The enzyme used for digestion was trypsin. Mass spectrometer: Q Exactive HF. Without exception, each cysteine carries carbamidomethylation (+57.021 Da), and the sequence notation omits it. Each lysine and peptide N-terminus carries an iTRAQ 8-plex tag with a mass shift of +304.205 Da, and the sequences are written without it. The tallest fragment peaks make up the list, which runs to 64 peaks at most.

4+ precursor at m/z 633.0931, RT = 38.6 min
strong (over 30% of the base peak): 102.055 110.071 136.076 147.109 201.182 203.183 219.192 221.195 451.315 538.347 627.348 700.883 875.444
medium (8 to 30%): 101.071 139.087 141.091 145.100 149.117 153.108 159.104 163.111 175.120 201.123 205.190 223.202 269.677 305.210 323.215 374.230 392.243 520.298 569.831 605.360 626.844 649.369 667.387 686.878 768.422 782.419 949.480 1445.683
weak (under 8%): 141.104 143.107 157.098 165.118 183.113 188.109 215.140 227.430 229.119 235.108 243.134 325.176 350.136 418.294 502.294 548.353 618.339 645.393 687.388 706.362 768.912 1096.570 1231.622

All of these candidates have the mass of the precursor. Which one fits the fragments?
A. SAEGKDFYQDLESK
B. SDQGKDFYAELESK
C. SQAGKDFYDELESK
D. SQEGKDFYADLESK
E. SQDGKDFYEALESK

Candidate D. Count of matched b and y ions: 6 for A, 6 for B, 7 for C, 12 for D and 7 for E.

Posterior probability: 99%
Peaks accounted for:
y1+	451.315
y2+	538.347
y2++	269.677
y3+	667.387
b1+	392.243
b2+	520.298
b4+	706.362
b5++	569.831
b6++	627.348
b7++	700.883
b8++	782.419
b10++	875.444
b2-H2O+	502.294
b6-H2O++	618.339
immonium Q	101.071
immonium E	102.055
immonium Y	136.076
cleaved tag	305.210